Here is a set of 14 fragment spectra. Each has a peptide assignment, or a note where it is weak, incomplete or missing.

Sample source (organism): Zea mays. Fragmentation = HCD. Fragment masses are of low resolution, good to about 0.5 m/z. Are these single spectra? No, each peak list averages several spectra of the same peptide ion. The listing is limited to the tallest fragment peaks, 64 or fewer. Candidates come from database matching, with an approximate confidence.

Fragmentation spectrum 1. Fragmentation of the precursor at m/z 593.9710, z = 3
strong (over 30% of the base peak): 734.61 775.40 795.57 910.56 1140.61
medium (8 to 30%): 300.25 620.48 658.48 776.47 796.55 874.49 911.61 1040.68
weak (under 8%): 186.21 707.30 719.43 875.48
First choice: AAVAGGGGVTEDHLEQLR
Match confidence: strong, 90%
Modifications: none
Elemental formula: C74H122N24O27
Cleavages seen: 6 of 17
Annotation: 620.48 [y10++]; 658.48 [y5]; 734.61 [y14++]; 795.57 [y6]; 796.55 [y6 isotope]; 910.56 [y7]; 911.61 [y7 isotope]; 1140.61 [y9]

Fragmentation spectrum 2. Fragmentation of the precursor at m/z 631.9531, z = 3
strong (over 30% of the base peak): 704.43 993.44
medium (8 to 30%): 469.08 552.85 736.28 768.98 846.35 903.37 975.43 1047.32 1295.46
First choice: EDLELGDEEEETKETK
Match confidence: weak, 60%
Alternatives: other [weak, 40%]
Annotation: 469.08 [b4-H2O]; 552.85 [y9-H2O++]; 704.43 [y12++]; 768.98 [y13++]; 846.35 [y7-H2O]; 975.43 [y8-H2O]; 993.44 [y8]

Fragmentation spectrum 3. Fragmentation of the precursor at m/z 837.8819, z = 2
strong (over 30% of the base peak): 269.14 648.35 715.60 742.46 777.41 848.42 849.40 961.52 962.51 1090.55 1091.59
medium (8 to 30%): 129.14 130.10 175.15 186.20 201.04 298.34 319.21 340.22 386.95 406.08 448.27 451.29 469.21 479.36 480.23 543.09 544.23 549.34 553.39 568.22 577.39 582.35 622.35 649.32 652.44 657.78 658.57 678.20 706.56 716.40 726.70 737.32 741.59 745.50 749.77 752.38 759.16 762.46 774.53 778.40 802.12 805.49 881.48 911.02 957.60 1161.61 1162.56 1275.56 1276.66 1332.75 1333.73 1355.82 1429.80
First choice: ASSPGNAELAEAEESGR
Match confidence: very strong, 99%
Modifications: none
Elemental formula: C66H107N21O30
Cleavages seen: 14 of 16
Annotation: 175.15 [y1]; 319.21 [y3]; 448.27 [y4]; 568.22 [b7-NH3]; 577.39 [y5]; 648.35 [y6]; 649.32 [y6 isotope]; 715.60 [y14++]; 759.16 [y15++]; 777.41 [y7]; 778.40 [y7 isotope]; 848.42 [y8]; 849.40 [y8 isotope]; 881.48 [b10-NH3]; 961.52 [y9]; 962.51 [y9 isotope]; 1090.55 [y10]; 1091.59 [y10 isotope]; 1161.61 [y11]; 1162.56 [y11 isotope]; 1275.56 [y12]; 1276.66 [y12 isotope]; 1332.75 [y13]; 1333.73 [y13 isotope]; 1429.80 [y14]

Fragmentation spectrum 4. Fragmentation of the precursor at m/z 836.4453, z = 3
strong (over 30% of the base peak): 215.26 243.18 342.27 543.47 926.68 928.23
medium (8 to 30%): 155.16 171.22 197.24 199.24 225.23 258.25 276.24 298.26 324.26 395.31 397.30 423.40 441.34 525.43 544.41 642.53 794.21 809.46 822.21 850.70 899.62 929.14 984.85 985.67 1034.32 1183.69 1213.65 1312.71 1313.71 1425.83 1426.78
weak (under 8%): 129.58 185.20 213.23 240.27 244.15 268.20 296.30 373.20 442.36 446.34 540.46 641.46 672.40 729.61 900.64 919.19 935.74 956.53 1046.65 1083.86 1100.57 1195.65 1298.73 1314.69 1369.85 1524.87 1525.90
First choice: ELVVVLPDC[+57.0215]LADHFGSLVPGIEK
Match confidence: very strong, 99%
Modifications: carbamidomethylation on C9
Elemental formula: C114H183N27O34S
Cleavages seen: 15 of 22
Annotation: 215.26 [a2]; 225.23 [b2-H2O]; 243.18 [b2]; 258.25 [y2-H2O]; 276.24 [y2]; 324.26 [b3-H2O]; 342.27 [b3]; 395.31 [y11+++]; 423.40 [b4-H2O]; 441.34 [b4]; 442.36 [b4 isotope]; 446.34 [y4]; 525.43 [y5-H2O]; 540.46 [b5]; 543.47 [y5]; 544.41 [y5 isotope]; 642.53 [y6]; 822.21 [y15++]; 899.62 [y9]; 900.64 [y9 isotope]; 919.19 [y17-H2O++]; 928.23 [y17++]; 984.85 [y18++]; 1034.32 [y19++]; 1046.65 [y10]; 1083.86 [y20++]; 1183.69 [y11]; 1298.73 [y12]; 1369.85 [y13]

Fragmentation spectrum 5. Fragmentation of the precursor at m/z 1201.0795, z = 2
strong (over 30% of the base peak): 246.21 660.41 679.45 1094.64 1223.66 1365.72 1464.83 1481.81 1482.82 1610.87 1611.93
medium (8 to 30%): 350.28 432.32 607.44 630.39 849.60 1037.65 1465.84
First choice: AGYADSLIEEEEGLNDHNVVVK
Match confidence: strong, 90%
Modifications: none
Elemental formula: C103H161N27O39
Cleavages seen: 6 of 21
Annotation: 246.21 [y2]; 660.41 [b7-H2O]; 1037.65 [y9]; 1094.64 [y10]; 1223.66 [y11]; 1481.81 [y13]; 1610.87 [y14]

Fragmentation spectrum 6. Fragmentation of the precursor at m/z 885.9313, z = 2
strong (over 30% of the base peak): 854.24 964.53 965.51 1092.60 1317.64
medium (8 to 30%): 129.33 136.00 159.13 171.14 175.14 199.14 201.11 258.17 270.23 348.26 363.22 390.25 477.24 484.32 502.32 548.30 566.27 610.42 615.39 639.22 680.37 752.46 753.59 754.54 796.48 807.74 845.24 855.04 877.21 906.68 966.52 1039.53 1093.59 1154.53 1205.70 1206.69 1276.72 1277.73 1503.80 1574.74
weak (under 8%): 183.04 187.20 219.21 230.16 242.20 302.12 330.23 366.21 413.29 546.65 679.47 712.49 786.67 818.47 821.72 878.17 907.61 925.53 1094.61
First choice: EAFM[+15.9949]ALKPDLFEGMR
Match confidence: very strong, 99%
Modifications: oxidation on M4
Elemental formula: C79H123N19O23S2
Cleavages seen: 10 of 14
Annotation: 175.14 [y1]; 183.04 [b2-H2O]; 201.11 [b2]; 330.23 [b3-H2O]; 348.26 [b3]; 363.22 [y3]; 477.24 [b4-H2O]; 548.30 [b5-H2O]; 566.27 [b5]; 639.22 [y5 or y11++]; 679.47 [b6]; 712.49 [y12++]; 752.46 [y6]; 753.59 [y6 isotope]; 821.72 [y14++]; 877.21 [parent-H2O++]; 964.53 [y8]; 965.51 [y8 isotope]; 1092.60 [y9]; 1093.59 [y9 isotope]; 1205.70 [y10]; 1206.69 [y10 isotope]; 1276.72 [y11]; 1277.73 [y11 isotope]

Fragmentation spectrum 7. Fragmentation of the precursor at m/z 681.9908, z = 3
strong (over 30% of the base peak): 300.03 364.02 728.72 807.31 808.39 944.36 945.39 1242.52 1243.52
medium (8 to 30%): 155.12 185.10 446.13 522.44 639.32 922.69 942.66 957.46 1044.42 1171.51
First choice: AAGGDDTTIAQVHSGIDSSNK
Match confidence: strong, 90%
Modifications: none
Elemental formula: C82H134N26O35
Cleavages seen: 7 of 20
Annotation: 522.44 [y10++]; 728.72 [y14++]; 807.31 [y8]; 808.39 [y8 isotope]; 922.69 [y18++]; 942.66 [y19-H2O++]; 944.36 [y9]; 945.39 [y9 isotope]; 1171.51 [y11]; 1242.52 [y12]; 1243.52 [y12 isotope]

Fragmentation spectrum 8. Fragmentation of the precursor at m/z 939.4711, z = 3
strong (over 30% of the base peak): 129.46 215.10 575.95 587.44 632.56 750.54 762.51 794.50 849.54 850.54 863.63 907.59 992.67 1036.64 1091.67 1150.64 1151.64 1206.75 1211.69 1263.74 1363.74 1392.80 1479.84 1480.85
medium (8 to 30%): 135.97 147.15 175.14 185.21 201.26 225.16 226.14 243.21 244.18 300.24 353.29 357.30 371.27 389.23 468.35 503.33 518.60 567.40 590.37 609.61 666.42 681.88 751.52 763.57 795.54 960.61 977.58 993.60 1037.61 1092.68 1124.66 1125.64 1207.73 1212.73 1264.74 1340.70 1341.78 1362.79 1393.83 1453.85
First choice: DLSNHVQIEN[+0.9840]IVIESFQSPFEEIK
Match confidence: strong, 90%
Alternatives: DLSNHVQ[+0.9840]IENIVIESFQSPFEEIK [very weak, 5%]
Positional isomers that this scan does not fully resolve.
Modifications: deamidation on N10
Elemental formula: C126H194N30O43
Cleavages seen: 15 of 23
Annotation under the best match: 147.15 [y1]; 201.26 [a2]; 243.21 [y2-NH3]; 371.27 [y3-H2O]; 389.23 [y3]; 567.40 [b5]; 666.42 [b6]; 762.51 [y6]; 763.57 [y6 isotope]; 794.50 [b7]; 795.54 [b7 isotope]; 849.54 [y7]; 850.54 [y7 isotope]; 863.63 [y22+++]; 907.59 [b8]; 960.61 [y8-NH3]; 977.58 [y8]; 1036.64 [b9]; 1037.61 [b9 isotope]; 1124.66 [y9]; 1211.69 [y10]; 1212.73 [y10 isotope]; 1340.70 [y11]; 1341.78 [y11 isotope]; 1363.74 [b12]; 1453.85 [y12]

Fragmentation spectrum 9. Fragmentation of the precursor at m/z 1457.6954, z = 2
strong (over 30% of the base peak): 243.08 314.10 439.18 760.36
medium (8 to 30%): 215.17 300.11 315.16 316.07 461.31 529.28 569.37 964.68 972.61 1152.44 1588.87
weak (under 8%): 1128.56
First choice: EIALWFPEGPADWQSSQHPWIYEK
Match confidence: strong, 90%
Modifications: none
Elemental formula: C139H188N32O38
Cleavages seen: 7 of 23
Species: Zea mays
Annotation: 215.17 [a2]; 243.08 [b2]; 314.10 [b3]; 439.18 [y3]; 760.36 [b6]; 964.68 [y16++]; 972.61 [y7]; 1588.87 [y12]

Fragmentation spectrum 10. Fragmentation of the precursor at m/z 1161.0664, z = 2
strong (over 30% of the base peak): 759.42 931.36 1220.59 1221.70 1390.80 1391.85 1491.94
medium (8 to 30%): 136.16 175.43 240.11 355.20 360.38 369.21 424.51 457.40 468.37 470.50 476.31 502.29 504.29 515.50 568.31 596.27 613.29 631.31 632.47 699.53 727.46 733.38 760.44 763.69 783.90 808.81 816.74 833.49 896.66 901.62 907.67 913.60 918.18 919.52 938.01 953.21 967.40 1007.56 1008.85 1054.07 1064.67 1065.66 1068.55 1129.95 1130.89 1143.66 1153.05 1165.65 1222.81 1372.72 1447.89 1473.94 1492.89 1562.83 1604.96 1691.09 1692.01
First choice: ADVSEQSITPQTPAHPSVAEEK
Match confidence: very strong, 99%
Modifications: none
Elemental formula: C98H157N27O38
Cleavages seen: 11 of 21
Annotation: 355.20 [b4-H2O]; 476.31 [y4]; 502.29 [b5]; 613.29 [b6-NH3]; 699.53 [b7-H2O]; 759.42 [y7]; 760.44 [y7 isotope]; 896.66 [y8]; 913.60 [b9-H2O]; 931.36 [b9]; 967.40 [y9]; 1064.67 [y10]; 1065.66 [y10 isotope]; 1165.65 [y11]; 1372.72 [y13-H2O]; 1390.80 [y13]; 1391.85 [y13 isotope]; 1473.94 [y14-H2O]; 1491.94 [y14]; 1492.89 [y14 isotope]; 1562.83 [b15]; 1604.96 [y15]; 1692.01 [y16]

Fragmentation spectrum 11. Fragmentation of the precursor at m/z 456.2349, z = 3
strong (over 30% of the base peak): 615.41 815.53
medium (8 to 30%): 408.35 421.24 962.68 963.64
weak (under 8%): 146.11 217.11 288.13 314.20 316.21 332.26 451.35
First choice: FADAFSIFHVGR
Match confidence: strong, 90%
Modifications: none
Elemental formula: C65H91N17O16
Cleavages seen: 3 of 11
Annotation: 314.20 [y3-NH3]; 316.21 [b3-H2O]; 408.35 [y7++]; 451.35 [y4-NH3]; 615.41 [y5]; 815.53 [y7]; 962.68 [y8]; 963.64 [y8 isotope]

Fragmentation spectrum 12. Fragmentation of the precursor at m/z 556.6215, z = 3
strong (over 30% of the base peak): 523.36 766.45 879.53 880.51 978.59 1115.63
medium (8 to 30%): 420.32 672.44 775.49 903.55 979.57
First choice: ELPNVHVLDQFSNR
Match confidence: strong, 90%
Modifications: none
Elemental formula: C73H114N22O23
Cleavages seen: 5 of 13
Annotation: 523.36 [y4]; 672.44 [b6-H2O]; 766.45 [y6]; 879.53 [y7]; 880.51 [y7 isotope]; 978.59 [y8]; 979.57 [y8 isotope]; 1115.63 [y9]

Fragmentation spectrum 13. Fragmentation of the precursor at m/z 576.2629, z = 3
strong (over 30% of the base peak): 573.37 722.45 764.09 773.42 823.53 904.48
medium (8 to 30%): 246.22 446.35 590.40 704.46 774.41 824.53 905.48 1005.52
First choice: AEWRDDMTFEEAVK
Match confidence: strong, 90%
Modifications: none
Elemental formula: C75H111N19O26S
Cleavages seen: 6 of 13
Annotation: 246.22 [y2]; 446.35 [y4]; 704.46 [y6-H2O]; 722.45 [y6]; 764.09 [y12++]; 773.42 [b6]; 774.41 [b6 isotope]; 823.53 [y7]; 824.53 [y7 isotope]; 904.48 [b7]; 905.48 [b7 isotope]; 1005.52 [b8]

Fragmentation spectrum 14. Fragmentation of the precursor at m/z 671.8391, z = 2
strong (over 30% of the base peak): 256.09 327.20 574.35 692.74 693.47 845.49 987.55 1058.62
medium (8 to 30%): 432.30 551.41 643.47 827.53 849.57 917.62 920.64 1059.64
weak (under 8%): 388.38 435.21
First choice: AAAAAAAEQGVDAAR
Match confidence: strong, 90%
Modifications: none
Elemental formula: C54H91N19O21
Cleavages seen: 4 of 14
Annotation: 432.30 [y4]; 827.53 [y8-H2O]; 845.49 [y8]; 987.55 [y10]; 1058.62 [y11]; 1059.64 [y11 isotope]